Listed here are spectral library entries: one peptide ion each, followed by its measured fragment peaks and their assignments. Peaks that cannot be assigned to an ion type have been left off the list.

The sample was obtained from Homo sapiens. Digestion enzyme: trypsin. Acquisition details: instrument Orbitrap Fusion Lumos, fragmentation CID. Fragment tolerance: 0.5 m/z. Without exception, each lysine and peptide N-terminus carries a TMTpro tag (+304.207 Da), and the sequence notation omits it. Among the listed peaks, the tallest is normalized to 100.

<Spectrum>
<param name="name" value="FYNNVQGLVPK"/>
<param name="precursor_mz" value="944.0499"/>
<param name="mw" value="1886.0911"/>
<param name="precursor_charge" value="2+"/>
<mz_array>1339.74 548.40 1340.73 1240.70 843.47 1070.58 451.29 817.65 647.43 1241.62 549.33 452.29 1436.78 1127.66 1071.54 914.50 1322.70 1323.68 1212.63 1272.75 729.43 1435.81 615.42</mz_array>
<intensity_array>100 89 42 28 13 13 12 12 11 10 8 7 7 6 6 5 5 5 5 4 4 4 4</intensity_array>
<label>"b9" "y2" "b9 iso1" "b8" "b4" "b6" "y1" "y5" "y3" "b8 iso1" "y2 iso1" "b1" "b10" "b7" "b6 iso1" "a5" "b9-NH3" "b9-NH3 iso1" "a8" "y9" "b3" "y10" "b2"</label>
</Spectrum>
Conf.: 99%

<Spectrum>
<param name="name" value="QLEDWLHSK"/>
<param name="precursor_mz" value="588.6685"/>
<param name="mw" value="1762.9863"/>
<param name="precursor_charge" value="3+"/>
<mz_array>538.42 451.43 675.47 338.48 790.51 539.54 657.68 452.50 1089.56 545.64 487.90 976.53</mz_array>
<intensity_array>100 87 54 50 46 42 41 23 22 19 19 14</intensity_array>
<label>"y2" "y1" "y3 or b3" "y3++ or b3++" "b4" "y2 iso1" "b8++" "y1 iso1" "b6 or y6" "y6++ or b6++" "y5++" "b5"</label>
</Spectrum>
Conf.: 99%

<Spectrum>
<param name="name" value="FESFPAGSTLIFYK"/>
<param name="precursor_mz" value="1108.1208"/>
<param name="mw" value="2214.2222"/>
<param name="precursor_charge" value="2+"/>
<mz_array>1400.91 761.55 815.49 451.38 1088.73 762.54 668.44 614.51 816.56 1454.77 1089.70 1228.78 874.68 797.47 1341.71 983.67 452.35 787.50 581.40 1764.90 1232.79 1323.79</mz_array>
<intensity_array>100 91 86 70 69 52 50 50 49 48 46 42 37 37 36 34 34 34 32 31 31 31</intensity_array>
<label>"y10" "y3" "b4" "y1" "y6" "y3 iso1" "b3" "y2" "b4 iso1" "b11" "y6 iso1" "b9" "y4" "b4-H2O" "b10" "b6" "b1" "a4" "b2" "b13" "y8" "b10-H2O"</label>
</Spectrum>
Conf.: 99%